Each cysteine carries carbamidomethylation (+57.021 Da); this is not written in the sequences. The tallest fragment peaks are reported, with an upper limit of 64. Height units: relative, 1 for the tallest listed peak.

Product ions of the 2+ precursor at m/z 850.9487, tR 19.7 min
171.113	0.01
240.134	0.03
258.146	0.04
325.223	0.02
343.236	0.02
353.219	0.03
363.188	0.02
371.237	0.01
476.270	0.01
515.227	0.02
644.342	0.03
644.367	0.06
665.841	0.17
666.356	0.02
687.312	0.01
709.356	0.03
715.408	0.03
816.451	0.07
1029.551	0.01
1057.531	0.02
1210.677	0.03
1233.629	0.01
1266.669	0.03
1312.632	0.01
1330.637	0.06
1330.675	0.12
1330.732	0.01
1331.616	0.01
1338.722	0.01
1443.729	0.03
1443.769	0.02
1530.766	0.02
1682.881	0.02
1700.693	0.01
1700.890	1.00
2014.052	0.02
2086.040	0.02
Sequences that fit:
1) GISLPGM[Oxidation]NVTAPALSEK, 0.99
Molecular formula: C73H125N19O25S
Calculated monoisotopic mass: 1699.8815 Da
Explained intensity: 84%
Backbone bonds with an ion: 10 of 16
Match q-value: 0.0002
Peak labels: 363.188 y3 +SEK, 476.270 y4 +L, 644.367 y6 +PA, 715.408 y7 +A, 816.451 y8 +T, 1029.551 y10 +NV, 1233.629 y12 +GM[Oxidation], 1330.675 y13 +P, 665.841 y13(2+), 1443.769 y14 +L, 1530.766 y15 +S, 171.113 b2 +GI, 258.146 b3 +S, 1057.531 b11, 1338.722 b14 +PAL, 1266.669 y13-CH4SO, 1312.632 y13-H2O, 240.134 b3-H2O, 353.219 b4-H2O, 1700.890 p, 515.227 internal PGM[Oxidation]NV

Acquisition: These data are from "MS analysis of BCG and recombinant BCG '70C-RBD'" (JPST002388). The peptides come from proteins digested with trypsin. Spectra from TripleTOF 5600.